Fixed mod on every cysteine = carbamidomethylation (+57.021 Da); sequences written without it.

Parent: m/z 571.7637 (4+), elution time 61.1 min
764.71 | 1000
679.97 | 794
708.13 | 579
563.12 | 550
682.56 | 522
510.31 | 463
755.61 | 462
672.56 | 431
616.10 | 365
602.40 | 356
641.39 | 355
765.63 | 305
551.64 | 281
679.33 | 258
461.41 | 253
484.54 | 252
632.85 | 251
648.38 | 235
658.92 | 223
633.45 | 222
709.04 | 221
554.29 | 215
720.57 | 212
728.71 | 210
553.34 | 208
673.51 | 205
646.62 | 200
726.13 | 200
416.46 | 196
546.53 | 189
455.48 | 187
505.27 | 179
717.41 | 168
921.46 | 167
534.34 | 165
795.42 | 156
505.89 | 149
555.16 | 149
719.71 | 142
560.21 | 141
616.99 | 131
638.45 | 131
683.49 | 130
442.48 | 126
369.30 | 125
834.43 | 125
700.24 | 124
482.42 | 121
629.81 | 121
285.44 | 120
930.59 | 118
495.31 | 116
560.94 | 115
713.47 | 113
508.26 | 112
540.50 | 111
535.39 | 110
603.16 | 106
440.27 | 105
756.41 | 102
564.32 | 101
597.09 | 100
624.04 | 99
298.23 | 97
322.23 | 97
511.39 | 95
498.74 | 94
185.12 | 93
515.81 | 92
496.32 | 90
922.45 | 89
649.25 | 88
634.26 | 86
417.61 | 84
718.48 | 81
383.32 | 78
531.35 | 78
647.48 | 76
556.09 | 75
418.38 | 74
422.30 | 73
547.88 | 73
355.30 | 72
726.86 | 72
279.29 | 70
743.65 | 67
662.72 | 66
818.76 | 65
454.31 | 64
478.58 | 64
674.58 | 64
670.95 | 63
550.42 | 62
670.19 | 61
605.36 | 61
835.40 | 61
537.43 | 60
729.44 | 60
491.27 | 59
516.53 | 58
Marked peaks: y4 at 534.34; y5 +N at 648.38; y6 +W at 834.43; y7 +S at 921.46; y11(2+) at 638.45; b6(2+) at 355.30; b8(2+) +NW at 505.27; b11(2+) +PSA at 632.85; b12(2+) +V at 682.56; b13(2+) +S at 726.13; b4 or y7(2+) at 461.41; y9(2+) or b14(3+) at 546.53; y5 isotope at 649.25; y6 isotope at 835.40; y7 isotope at 922.45
Putative IDs:
* HHEGFTNWPSAVSWNWNSK | 99%
PTMs: none; Theoretical neutral mass: 2283.0246 Da; Matched intensity: 16%; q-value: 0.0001; Taxon: Rattus norvegicus; Measured neutral mass: 2283.026 Da; Order taken from the database: H1-T6, N7-W8, P9-A11, W16-K19

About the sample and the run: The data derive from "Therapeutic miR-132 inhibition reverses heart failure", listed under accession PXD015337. Sample from Rattus norvegicus. The sample: material: neonatal rat cardiomyocytes, membrane protein fraction. Digestion: trypsin. Measurements were performed with Orbitrap Fusion Lumos as the instrument. Fragment m/z values are accurate only to about 0.5.